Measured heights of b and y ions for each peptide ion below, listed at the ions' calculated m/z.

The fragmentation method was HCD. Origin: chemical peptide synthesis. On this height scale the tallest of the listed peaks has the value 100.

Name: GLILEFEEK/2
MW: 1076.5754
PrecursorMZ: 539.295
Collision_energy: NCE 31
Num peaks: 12
147.113 4 y1
171.113 20 b2
276.155 14 y2
284.197 23 b3
397.281 2 b4
397.700 1 y6++
405.198 7 y3
454.242 4 y7++
552.266 26 y4
681.309 54 y5
794.393 100 y6
907.477 41 y7

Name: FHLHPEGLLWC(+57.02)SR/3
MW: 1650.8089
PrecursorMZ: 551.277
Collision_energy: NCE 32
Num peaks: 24
175.119 29 y1
262.151 12 y2
268.142 4 b4++
285.135 41 b2
304.634 6 y4++
361.176 8 y5++
381.190 12 b6++
398.219 33 b3
409.701 29 b7++
422.182 49 y3
466.243 15 b8++
535.278 34 b4
559.277 19 y9++
608.261 100 y4
627.806 7 y10++
721.345 48 y5
752.878 3 y12++
818.394 15 b7
834.429 9 y6
891.451 42 y7
931.478 19 b8
1020.493 11 y8
1044.562 10 b9
1117.546 27 y9

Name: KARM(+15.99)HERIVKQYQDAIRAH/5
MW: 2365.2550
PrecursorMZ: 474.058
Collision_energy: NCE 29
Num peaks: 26
156.077 97 y1
227.114 8 y2
248.653 8 y4++
284.172 100 y5++
325.167 5 y8+++
341.685 21 y6++
367.853 8 y9+++
379.882 5 b9+++
383.215 36 y3
405.714 10 y7++
422.580 18 b10+++
463.243 5 b7++
465.266 28 b11+++
487.246 38 y8++
496.299 41 y4
519.621 15 b12+++
533.302 8 y13+++
562.307 8 b13+++
567.336 28 y5
569.319 13 b9++
600.649 33 b14+++
624.328 5 b15+++
633.367 33 b10++
682.363 56 y6
697.396 8 b11++
810.422 8 y7

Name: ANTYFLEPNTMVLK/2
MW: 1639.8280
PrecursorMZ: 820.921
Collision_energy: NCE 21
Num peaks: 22
147.113 4 y1
186.087 7 b2
260.197 8 y2
287.135 18 b3
359.265 4 y3
450.198 13 b4
490.306 2 y4
596.326 3 y10++
597.267 15 b5
677.857 3 y11++
710.351 15 b6
728.381 9 y12++
785.403 2 y13++
802.449 100 y7
839.393 21 b7
931.492 60 y8
1044.576 62 y9
1191.644 59 y10
1354.708 13 y11
1381.646 3 b12
1455.755 2 y12
1494.730 2 b13

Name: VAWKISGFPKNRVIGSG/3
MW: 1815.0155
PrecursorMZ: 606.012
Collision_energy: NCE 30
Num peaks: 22
163.071 6 y2
171.113 44 b2
220.093 3 y3
357.192 12 b3
464.272 59 y9++
493.777 12 b9++
566.317 9 y11++
588.346 9 y6
598.371 6 b5
609.833 50 y12++
666.375 94 y13++
702.389 35 y7
730.423 100 y14++
742.425 15 b7
823.462 82 y15++
830.484 12 y8
858.981 32 y16++
889.493 12 b8
927.537 38 y9
986.546 6 b9
1218.659 9 y12
1331.743 6 y13

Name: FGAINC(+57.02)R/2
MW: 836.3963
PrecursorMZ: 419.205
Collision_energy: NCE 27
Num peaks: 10
175.119 5 y1
205.097 44 b2
276.134 22 b3
281.642 3 y4++
317.160 2 y5++
335.150 5 y2
449.193 46 y3
562.277 40 y4
633.314 50 y5
690.335 100 y6

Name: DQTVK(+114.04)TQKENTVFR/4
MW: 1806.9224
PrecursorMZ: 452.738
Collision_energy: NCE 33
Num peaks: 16
175.119 23 y1
244.093 36 b2
322.187 100 y2
345.140 12 b3
421.256 37 y3
444.209 4 b4
447.246 15 y7++
511.275 5 y8++
522.303 17 y4
561.799 22 y9++
636.346 20 y5
682.868 28 y10++
765.389 24 y6
893.484 15 y7
1021.543 6 y8
1122.590 5 y9

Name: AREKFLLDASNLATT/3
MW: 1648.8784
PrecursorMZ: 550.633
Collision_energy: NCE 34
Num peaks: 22
120.066 100 y1
221.113 81 y2
316.679 12 b5++
357.188 7 b3
373.221 21 b6++
429.763 14 b7++
485.283 25 b4
487.277 35 b8++
522.795 16 b9++
566.311 16 b10++
606.309 7 y6
623.333 99 b11++
632.352 24 b5
679.875 36 b12++
715.394 7 b13++
745.436 35 b6
858.520 20 b7
973.547 19 b8
1018.542 4 y10
1044.584 12 b9
1131.616 5 b10
1245.659 16 b11

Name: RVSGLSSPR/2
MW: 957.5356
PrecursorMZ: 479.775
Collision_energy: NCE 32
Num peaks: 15
175.119 57 y1
256.177 7 b2
272.172 23 y2
343.209 3 b3
359.204 7 y3
400.230 7 b4
446.236 10 y4
513.314 20 b5
559.320 7 y5
600.346 30 b6
616.341 17 y6
687.378 100 b7
703.373 97 y7
784.431 13 b8
802.442 87 y8

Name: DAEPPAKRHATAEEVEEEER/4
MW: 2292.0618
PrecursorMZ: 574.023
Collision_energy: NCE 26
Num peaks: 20
175.119 5 y1
187.071 7 b2
304.162 8 y2
316.114 3 b3
346.148 3 y5++
395.682 5 y6++
433.204 14 y3
458.897 2 b13+++
501.911 9 b14+++
562.247 40 y4
577.948 2 b16+++
623.320 2 b12++
659.992 5 y17+++
687.842 14 b13++
691.289 42 y5
703.007 2 y18+++
752.363 100 b14++
790.358 4 y6
801.897 37 b15++
866.418 10 b16++

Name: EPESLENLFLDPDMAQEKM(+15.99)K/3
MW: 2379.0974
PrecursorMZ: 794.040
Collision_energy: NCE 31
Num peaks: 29
147.113 14 y1
227.103 7 b2
294.148 16 y2
422.243 11 y3
441.215 17 y7++
498.728 3 y8++
547.254 100 y9++
551.286 12 y4
604.768 29 y10++
661.310 18 y11++
679.344 12 y5
685.304 3 b6
734.844 34 y12++
750.381 17 y6
791.386 19 y13++
799.347 15 b7
848.408 25 y14++
881.422 27 y7
912.431 17 b8
912.929 29 y15++
969.471 8 y16++
996.449 12 y8
1012.987 8 y17++
1059.499 8 b9
1077.508 3 y18++
1093.502 99 y9
1208.529 36 y10
1321.613 19 y11
1468.681 6 y12

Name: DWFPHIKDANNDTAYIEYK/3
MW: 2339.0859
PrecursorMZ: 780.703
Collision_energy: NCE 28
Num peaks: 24
147.113 15 y1
302.114 85 b2
310.176 25 y2
342.150 3 b5++
439.219 12 y3
449.182 10 b3
552.303 6 y4
612.793 2 b10++
669.815 3 b11++
715.366 12 y5
727.328 11 b12++
772.865 9 y13++
786.403 16 y6
796.378 4 b6
813.371 7 b14++
829.407 11 y14++
887.451 24 y7
897.936 12 y15++
946.463 100 y16++
1002.478 13 y8
1019.997 16 y17++
1110.537 3 b9
1116.521 9 y9
1230.564 3 y10